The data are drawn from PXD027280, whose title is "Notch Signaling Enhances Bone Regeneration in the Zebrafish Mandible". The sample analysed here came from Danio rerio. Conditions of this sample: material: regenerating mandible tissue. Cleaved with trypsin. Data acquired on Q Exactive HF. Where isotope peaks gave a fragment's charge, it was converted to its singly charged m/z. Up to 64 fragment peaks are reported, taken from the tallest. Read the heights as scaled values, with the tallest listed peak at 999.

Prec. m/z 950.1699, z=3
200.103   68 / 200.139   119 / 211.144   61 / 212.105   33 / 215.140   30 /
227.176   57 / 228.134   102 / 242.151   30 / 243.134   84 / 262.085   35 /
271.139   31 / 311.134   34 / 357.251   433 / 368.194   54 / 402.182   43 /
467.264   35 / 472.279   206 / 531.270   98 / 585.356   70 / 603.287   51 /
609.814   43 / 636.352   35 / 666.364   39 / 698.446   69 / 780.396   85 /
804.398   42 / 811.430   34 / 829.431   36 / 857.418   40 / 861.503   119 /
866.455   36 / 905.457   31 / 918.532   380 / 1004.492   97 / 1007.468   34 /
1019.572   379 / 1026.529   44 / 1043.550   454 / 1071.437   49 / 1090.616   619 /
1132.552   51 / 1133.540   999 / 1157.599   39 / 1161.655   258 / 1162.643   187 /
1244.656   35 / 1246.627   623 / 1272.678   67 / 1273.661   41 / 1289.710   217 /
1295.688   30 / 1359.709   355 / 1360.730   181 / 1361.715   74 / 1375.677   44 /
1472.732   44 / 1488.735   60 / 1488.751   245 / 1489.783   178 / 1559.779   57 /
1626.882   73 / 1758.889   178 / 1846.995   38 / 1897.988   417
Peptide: NM(+15.99)IRPGTAFELLEAQAATGYIIDPIK
Confidence: almost certain, 99%
Runners-up: n/a
Matched intensity: 73%
Taxon: Danio rerio
Neutral mass: 2847.488 Da
Order not shown by the fragments: N1-M2, I3-R4, P5-A8, P24-K26
Marked peaks: 1133.540 b10; 1246.627 b11; 1090.616 y10; 357.251 y3; 918.532 y8; 1019.572 y9; 1359.709 b12; 1161.655 y11; 1488.751 b13; 1289.710 y12; 472.279 y4; 1360.730 y13; 1758.889 b16; 1489.783 y14; 861.503 y7; 531.270 b4; 1004.492 b9; 780.396 b14++; 243.134 internal EL; 585.356 y5; 698.446 y6; 200.103 internal AQ; 1272.678 y12-NH3; 211.144 internal PI; 227.176 internal LL; 1559.779 b14; 1132.552 b21++; 857.418 b8; 829.431 a8; 636.352 y12-H2O++; 262.085 b2; 271.139 internal AQA; 215.140 internal EL-CO